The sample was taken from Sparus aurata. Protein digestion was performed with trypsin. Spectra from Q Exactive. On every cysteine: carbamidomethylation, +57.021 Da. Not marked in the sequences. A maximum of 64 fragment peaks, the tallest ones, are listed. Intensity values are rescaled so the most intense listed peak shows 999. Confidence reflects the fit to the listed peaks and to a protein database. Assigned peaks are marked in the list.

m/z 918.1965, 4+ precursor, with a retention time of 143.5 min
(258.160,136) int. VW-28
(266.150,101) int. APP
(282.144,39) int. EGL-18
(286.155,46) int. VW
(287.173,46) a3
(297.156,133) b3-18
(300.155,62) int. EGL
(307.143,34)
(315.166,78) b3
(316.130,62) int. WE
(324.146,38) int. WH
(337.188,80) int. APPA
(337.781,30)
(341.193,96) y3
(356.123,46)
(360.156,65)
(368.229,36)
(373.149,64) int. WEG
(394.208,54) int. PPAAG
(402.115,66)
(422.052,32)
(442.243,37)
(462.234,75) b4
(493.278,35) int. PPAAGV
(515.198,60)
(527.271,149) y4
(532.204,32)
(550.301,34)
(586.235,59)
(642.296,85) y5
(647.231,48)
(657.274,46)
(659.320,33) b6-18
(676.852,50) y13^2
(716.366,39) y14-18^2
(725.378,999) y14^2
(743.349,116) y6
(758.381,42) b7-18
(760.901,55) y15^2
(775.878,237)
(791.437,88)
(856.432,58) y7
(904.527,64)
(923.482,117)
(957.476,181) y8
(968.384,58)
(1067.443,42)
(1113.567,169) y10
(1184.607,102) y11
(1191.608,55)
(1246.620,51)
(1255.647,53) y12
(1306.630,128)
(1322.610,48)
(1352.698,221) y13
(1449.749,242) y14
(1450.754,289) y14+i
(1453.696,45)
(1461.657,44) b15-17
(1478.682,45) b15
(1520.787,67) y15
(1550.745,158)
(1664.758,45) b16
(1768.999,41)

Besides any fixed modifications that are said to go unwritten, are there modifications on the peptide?
No modifications to list.

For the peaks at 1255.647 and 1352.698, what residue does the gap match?
Delta = 97.051; match: proline (P) (residue mass 97.053).

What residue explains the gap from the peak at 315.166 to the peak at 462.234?
The two peaks differ by 147.068; this matches phenylalanine (F), residue mass 147.068.

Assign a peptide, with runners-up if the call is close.
NTVFTNVGETSDGGVWWEGLAPPAAGVTLTDWHGK
Confidence in the match: almost certain, 99%
Other contenders: none found

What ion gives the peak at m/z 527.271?
m/z 527.271 is labelled y4, which refers to the last 4 residues (WHGK), charge 1+.

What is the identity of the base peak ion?
m/z 725.378, ion y14^2, the last 14 residues (PPAAGVTLTDWHGK), charge 2+.

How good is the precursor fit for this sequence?
The error is +0.9 ppm, given a calculated m/z of 918.1957.

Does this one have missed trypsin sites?
There are none.